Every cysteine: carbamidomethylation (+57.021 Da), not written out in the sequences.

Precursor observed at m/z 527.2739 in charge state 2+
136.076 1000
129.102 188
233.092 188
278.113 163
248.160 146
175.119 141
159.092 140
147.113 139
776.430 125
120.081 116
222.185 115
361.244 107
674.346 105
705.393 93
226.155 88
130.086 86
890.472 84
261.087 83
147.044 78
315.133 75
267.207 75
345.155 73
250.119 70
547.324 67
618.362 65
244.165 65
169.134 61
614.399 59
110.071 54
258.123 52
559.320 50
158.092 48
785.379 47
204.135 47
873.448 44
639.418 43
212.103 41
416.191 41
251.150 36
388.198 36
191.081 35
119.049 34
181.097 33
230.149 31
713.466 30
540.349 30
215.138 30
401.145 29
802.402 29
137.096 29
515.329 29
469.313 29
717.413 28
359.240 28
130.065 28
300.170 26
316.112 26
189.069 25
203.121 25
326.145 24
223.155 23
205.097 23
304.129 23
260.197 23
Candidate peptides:
#1 YNASAWLTK (firm, 99%)
PTMs: none | Elemental formula: C49H72N12O14 | Calculated monoisotopic mass: 1052.5291 Da | Precursor mass error: +3.9 ppm | Matched intensity: 57% | Precursor neutral mass: 1052.533 Da
Fragment matches:
* 129.102 = y1-H2O
* 130.086 = y1-NH3
* 136.076 = Imm-Y
* 147.113 = y1
* 159.092 = Imm-W
* 215.138 = int(LT)
* 230.149 = y2-H2O
* 248.160 = y2
* 250.119 = a2
* 258.123 = int(AW)
* 261.087 = b2-NH3
* 278.113 = b2
* 300.170 = int(WL)
* 345.155 = int(SAW)
* 361.244 = y3
* 416.191 = int(ASAW)
* 547.324 = y4
* 618.362 = y5
* 705.393 = y6
* 776.430 = y7
* 873.448 = y8-NH3
* 890.472 = y8

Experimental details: This one is from Homo sapiens. Sample details: clinical group: histologically normal; time: adult; material: rectum; extract: basic reversed-phase peptide fractionation; method: basic reversed-phase fractionation, LTQ Orbitrap Elite; fraction: 14. The peptide ions were fragmented by HCD.